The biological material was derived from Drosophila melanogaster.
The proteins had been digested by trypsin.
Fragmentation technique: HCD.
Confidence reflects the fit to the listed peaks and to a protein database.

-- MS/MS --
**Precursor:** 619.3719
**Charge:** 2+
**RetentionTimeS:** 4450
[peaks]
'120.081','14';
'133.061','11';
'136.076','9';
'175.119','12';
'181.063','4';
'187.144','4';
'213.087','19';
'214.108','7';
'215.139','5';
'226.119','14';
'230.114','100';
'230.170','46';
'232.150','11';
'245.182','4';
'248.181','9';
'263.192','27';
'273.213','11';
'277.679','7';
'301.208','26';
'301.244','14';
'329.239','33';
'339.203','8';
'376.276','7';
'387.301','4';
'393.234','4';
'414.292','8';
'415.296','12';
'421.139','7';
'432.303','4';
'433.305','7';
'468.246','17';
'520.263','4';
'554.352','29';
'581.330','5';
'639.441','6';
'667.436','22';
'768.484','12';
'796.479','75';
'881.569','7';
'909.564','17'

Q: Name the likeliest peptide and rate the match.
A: [TMT6plex]-VPQLEIVPN (99%)

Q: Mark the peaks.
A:
| m/z | ion |
|---|---|
| 230.11 | y2+ |
| 796.48 | b5+ |
| 230.17 | cleaved tag |
| 329.24 | b1+ |
| 554.35 | b3+ |
| 667.44 | b4+ |
| 213.09 | y2-NH3+ |
| 468.25 | PQLE internal |
| 909.56 | b6+ |
| 301.24 | a1+ |
| 226.12 | PQ internal |
| 768.48 | a5+ |
| 133.06 | y1+ |
| 339.20 | PQL internal |
| 881.57 | a6+ |
| 639.44 | a4+ |
| 581.33 | PQLEI internal |

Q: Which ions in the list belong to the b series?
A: b1, b3, b4, b5 and b6.